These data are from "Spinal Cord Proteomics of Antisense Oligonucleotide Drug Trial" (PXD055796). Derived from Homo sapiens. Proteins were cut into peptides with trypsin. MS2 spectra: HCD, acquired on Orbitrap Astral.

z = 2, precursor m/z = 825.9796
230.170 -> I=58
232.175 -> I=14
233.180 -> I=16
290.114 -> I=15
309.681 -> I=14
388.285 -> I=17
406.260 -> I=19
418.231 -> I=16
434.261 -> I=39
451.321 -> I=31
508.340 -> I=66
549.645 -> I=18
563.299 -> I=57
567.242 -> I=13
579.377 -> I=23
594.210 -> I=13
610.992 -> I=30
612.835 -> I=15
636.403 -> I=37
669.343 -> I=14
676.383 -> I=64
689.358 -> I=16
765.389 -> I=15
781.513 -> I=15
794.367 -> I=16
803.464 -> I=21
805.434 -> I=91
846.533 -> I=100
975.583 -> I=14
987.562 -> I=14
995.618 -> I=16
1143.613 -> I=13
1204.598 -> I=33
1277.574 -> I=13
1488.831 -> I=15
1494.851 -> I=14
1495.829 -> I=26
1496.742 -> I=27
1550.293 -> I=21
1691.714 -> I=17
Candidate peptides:
1) (+304.21)-EEIEPLQGK(+304.21) (confident, 99%)
Monoisotopic mass: 1649.9485 Da
Mass error: -2.4 ppm
From protein: Dystonin (DST, Q03001)
Precursor neutral mass: 1649.945 Da
Identified fragments: 451.321 = y1 +K(+304.21), 508.340 = y2 +G, 636.403 = y3 +Q, 846.533 = y5 +PL, 975.583 = y6 +E, 434.261 = b1 +(+304.21)-E, 563.299 = b2 +E, 676.383 = b3 +I, 805.434 = b4 +E, 1143.613 = b7 +PLQ, 406.260 = a1